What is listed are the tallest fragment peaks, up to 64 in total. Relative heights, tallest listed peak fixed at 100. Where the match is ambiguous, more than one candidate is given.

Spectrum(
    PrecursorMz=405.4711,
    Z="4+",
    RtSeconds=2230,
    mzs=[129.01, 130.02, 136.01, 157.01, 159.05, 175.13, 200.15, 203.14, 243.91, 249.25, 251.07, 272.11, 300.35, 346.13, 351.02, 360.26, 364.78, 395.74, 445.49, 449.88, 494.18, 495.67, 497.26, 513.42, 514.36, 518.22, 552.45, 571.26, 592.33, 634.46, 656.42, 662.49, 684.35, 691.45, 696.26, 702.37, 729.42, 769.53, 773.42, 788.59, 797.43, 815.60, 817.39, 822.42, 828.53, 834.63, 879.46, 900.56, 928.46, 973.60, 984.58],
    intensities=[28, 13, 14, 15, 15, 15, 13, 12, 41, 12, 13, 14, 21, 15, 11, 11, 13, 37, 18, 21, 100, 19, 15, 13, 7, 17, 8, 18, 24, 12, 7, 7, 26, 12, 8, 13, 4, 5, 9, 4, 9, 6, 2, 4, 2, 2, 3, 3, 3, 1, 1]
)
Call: LIRDEGLMVMDKAK
Confidence in the match: 99%
Mods: none
Molecular formula: C69H123N19O21S2
Error: -1.8 ppm
Intensity explained: 21%
Bonds covered: 5 of 13
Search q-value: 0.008
From protein: Aspartyl/asparaginyl beta-hydroxylase (Asph, Q8BSY0)
Position in protein: 579-592
Order taken from the database: L1-G6, M10-D11, K12-K14
Marked peaks: {"129.01": "y1-H2O", "200.15": "y2-H2O", "346.13": "y3", "552.45": "y10-H2O^2+", "592.33": "y5", "656.42": "a6", "684.35": "b6", "691.45": "y6", "797.43": "b7", "822.42": "y7", "928.46": "b8"}

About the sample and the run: Sample organism: Mus musculus. Experimental condition: strain: Swiss; material: brain synaptic membrane fraction; time: postnatal day 15. Peptides were produced with trypsin as the protease. The mass spectrometer used was Orbitrap Fusion, with HCD as the fragmentation method. MS2 resolution: low (0.5 m/z tolerance).